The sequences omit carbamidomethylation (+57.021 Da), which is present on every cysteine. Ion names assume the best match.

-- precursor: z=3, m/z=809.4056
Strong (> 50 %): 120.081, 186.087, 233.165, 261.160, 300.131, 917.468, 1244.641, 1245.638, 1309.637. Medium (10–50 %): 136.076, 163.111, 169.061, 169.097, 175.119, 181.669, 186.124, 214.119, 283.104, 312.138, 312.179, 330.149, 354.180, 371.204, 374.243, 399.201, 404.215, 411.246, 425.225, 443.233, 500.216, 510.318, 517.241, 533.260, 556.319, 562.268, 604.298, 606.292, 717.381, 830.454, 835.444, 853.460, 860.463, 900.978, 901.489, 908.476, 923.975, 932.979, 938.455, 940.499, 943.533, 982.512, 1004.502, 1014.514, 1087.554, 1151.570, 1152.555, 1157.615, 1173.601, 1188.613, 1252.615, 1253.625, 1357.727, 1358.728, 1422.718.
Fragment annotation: 175.12 y1 +R, 312.18 y2 +H, 411.25 y3 +V, 510.32 y4 +V, 917.47 y7 +PYM(ox), 1151.57 y9 +FS, 1252.62 y10 +T, 1309.64 y11 +G, 932.98 y16++, 1014.51 y17++ +Y, 186.09 b2 +GQ, 300.13 b3 +N, 399.20 b4 +V, 562.27 b5 +Y, 1004.50 b9, 1422.72 b13, 940.50 y8-CH4SO, 1188.61 y10-CH4SO, 1245.64 y11-CH4SO, 1358.73 y12-CH4SO, 900.98 y16-CH4SO++, 923.98 y16-H2O++, 982.51 y17-CH4SO++, 169.06 b2-NH3, 283.10 b3-NH3, 371.20 a4, 186.12 int NV-CO, 214.12 int NV, 312.14 int PMT-H2O, 330.15 int PMT, 443.23 int PMTL, 556.32 int PMTLL, 120.08 immonium F, 136.08 immonium Y, 1253.63 y10 isotope
Candidate sequences:
  GQNVYPMTLLGTFSPYM(ox)VVHR (confident, 99%)
PTMs: oxidation on M17; Formula: C110H168N28O30S2; Calculated monoisotopic mass: 2425.1923 Da; Cleavages seen: 14 of 20; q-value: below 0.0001; Protein match: Alcohol dehydrogenase B (adhB, P9WQC7); Organism: Mycobacterium tuberculosis

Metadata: This one is from Mycobacterium tuberculosis H37Rv. Cleaved with trypsin. Data acquired on Orbitrap Eclipse.